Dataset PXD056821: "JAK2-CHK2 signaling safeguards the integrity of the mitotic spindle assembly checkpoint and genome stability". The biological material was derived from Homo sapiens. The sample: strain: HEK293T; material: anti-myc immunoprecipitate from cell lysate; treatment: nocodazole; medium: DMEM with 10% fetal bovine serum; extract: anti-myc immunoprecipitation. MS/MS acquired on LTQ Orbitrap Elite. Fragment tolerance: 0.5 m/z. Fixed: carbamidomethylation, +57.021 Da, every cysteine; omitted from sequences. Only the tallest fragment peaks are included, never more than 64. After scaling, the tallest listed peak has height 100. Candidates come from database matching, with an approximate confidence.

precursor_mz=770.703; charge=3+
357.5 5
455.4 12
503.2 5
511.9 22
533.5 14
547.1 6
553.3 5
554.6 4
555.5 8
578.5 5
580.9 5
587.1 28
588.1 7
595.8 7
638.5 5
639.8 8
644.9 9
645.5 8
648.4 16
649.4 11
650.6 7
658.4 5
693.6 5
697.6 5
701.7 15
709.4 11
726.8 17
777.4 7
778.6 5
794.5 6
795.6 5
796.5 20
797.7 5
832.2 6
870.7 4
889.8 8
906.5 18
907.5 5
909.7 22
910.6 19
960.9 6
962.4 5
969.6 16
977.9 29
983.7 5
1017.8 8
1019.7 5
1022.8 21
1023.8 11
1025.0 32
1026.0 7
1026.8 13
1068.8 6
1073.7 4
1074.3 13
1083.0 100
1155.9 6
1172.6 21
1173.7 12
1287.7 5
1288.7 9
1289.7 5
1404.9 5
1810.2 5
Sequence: DLKPENVLLSS[Phospho]QEEDCLIK
Match confidence: toss-up
Not ruled out: DLKPENVLLS[Phospho]SQEEDCLIK [long shot]
The doubt is over which residue is modified.
Source protein: Serine/threonine-protein kinase Chk2 (CHEK2, O96017)
Observed mass: 2309.087 Da
Annotation (first sequence): y4 = 533.5, y5 = 648.4, y6 = 777.4, y7 = 906.5, y10 = 1288.7, y10 2+ = 644.9, y11 2+ = 701.7, y16 2+ = 977.9, b3 = 357.5, b6 = 697.6, b7 = 796.5, b8 = 909.7, b8 2+ = 455.4, b9 = 1022.8, b9 2+ = 511.9, b12 = 1404.9, b14 2+ = 832.2, b16 2+ = 969.6, b18 2+ = 1083.0, y10-H3PO4 2+ = 595.8, b18-H2O 2+ = 1073.7, y18-H2O 3+ or y18-NH3 3+ = 726.8, b7 isotope = 797.7, y7 isotope = 907.5, b9 isotope = 1023.8, y10 isotope = 1289.7